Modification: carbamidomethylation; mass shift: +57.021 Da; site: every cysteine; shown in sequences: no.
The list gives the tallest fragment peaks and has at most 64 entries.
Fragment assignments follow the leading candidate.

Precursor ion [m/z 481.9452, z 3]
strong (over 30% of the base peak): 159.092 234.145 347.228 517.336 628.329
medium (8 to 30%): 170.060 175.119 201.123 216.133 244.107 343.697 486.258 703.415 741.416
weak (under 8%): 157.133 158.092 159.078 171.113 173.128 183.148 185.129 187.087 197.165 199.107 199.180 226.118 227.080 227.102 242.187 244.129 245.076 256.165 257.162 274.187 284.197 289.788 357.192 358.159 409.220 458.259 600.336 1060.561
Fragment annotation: 234.145 y2 +SK, 347.228 y3 +L, 517.336 y5 +GI, 703.415 y6 +W, 1060.561 y9 +DEI, 256.165 b3 +AAL, 628.329 b6 +KDE, 741.416 b7 +I, 216.133 y2-H2O, 343.697 y6-NH3 2+, 600.336 a6, 157.133 internal AL-CO, 171.113 internal GI, 173.128 internal LS-CO, 185.129 internal AL, 201.123 internal LS, 242.187 internal LK, 244.107 internal WG, 244.129 internal KD, 245.076 internal DE, 284.197 internal GIL, 357.192 internal IWG, 358.159 internal DEI, 486.258 internal LKDE, 159.092 imm. W
Call: AALKDEIWGILSK
Confidence in the match: almost certain
Next best: none in contention
Monoisotopic mass: 1442.8133 Da
Precursor error: +0.3 ppm
Intensity explained: 84%
Species: Ruegeria pomeroyi

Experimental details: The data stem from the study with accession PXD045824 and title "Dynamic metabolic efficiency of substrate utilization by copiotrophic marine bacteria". The study covers Alteromonas macleodii and Ruegeria pomeroyi DSS-3. For digestion, trypsin was used. Recorded on Orbitrap Fusion.